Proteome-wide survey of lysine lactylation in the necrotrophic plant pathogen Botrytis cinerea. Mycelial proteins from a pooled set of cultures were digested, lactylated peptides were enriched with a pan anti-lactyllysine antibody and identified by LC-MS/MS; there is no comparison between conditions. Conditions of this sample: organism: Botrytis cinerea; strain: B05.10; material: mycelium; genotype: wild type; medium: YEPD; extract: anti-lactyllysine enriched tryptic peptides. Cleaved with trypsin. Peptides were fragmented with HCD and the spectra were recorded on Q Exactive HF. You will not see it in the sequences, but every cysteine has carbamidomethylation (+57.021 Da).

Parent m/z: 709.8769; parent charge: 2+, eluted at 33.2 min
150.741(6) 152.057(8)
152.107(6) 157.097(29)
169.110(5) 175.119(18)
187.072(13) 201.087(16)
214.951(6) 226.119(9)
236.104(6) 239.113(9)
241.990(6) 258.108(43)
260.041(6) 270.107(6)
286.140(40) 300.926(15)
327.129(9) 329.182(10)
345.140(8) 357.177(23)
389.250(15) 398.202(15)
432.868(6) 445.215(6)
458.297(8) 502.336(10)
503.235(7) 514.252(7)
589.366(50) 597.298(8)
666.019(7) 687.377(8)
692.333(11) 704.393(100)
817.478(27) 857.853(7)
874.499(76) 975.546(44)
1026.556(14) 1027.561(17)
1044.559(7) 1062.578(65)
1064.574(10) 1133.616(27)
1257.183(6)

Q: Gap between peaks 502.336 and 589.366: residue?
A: Gap of 87.030 observed, consistent with residue mass 87.032 for serine (S).

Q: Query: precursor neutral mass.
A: 1417.739 Da, where the mass equals 2 times (m/z − 1.00728).

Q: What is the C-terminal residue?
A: The residue is arginine (R).

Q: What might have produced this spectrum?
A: VGEASTGIDSLK[hydroxyisobutyryl]R
P(correct): 90%

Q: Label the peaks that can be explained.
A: 704.393 y5 | 874.499 y7 | 1062.578 y9 | 589.366 y4 | 975.546 y8 | 258.108 internal GEA | 286.140 b3 | 157.097 b2 | 1133.616 y10 | 817.478 y6 | 357.177 b4 | 175.119 y1 | 201.087 internal EA | 389.250 y2 | 187.072 internal GE | 329.182 a4 | 502.336 y3 | 345.140 internal GEAS | 1044.559 y9-H2O

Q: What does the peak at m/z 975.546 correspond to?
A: The signal at m/z 975.546 is annotated y8: the last 8 residues (TGIDSLKR), charge 1+.

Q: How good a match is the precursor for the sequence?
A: The mass error is -1.4 ppm, as the calculated m/z is 709.8779.

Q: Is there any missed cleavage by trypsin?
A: Missed sites: 0.